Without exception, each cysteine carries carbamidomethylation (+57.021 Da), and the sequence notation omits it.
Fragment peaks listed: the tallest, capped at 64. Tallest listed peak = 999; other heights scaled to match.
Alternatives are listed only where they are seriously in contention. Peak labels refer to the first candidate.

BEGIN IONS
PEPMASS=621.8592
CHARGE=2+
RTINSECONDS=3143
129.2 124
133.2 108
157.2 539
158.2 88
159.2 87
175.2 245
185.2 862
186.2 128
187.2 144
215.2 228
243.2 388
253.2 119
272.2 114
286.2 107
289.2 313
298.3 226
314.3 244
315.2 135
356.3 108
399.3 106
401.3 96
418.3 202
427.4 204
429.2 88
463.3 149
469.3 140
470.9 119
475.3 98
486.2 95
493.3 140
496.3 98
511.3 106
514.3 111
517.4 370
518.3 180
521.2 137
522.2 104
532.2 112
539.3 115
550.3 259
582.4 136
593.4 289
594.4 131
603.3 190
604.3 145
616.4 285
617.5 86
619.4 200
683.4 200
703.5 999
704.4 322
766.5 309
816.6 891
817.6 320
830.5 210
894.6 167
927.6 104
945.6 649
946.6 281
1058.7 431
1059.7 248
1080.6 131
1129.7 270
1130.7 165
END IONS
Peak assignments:
y1 +R 175.2
y2 +N 289.2
y3 +E 418.3
y4 +V 517.4
y5 +V 616.4
y6 +S 703.5
y7 +L 816.6
y8 +E 945.6
y9 +L 1058.7
y10 +A 1129.7
b2 +IA 185.2
b3 +L 298.3
b4 +E 427.4
y2-NH3 272.2
y3-NH3 401.3
y8-H2O 927.6
a2 157.2
a4 399.3
y5 isotope 617.5
y6 isotope 704.4
y7 isotope 817.6
y8 isotope 946.6
y9 isotope 1059.7
y10 isotope 1130.7
Possible sequences:
1. IALELSVVENR (0.99)
Mods: none
Matched intensity: 57%
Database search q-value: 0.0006
Protein match: Paraflagellar rod protein (Tb03.5L5.480, Q580U4)

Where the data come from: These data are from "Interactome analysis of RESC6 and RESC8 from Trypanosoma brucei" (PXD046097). Sample from Trypanosoma brucei. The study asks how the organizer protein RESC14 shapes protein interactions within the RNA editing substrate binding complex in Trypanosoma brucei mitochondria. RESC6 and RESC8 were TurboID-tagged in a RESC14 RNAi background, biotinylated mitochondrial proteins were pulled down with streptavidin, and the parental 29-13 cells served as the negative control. The sample: strain: procyclic form 29-13; material: mitochondrial extract; extract: streptavidin pulldown of biotinylated proteins; genotype: parental (no TurboID). Protease for the digest: trypsin. Spectra were recorded on Orbitrap Fusion Lumos using HCD fragmentation. Fragment m/z values are accurate only to about 0.5.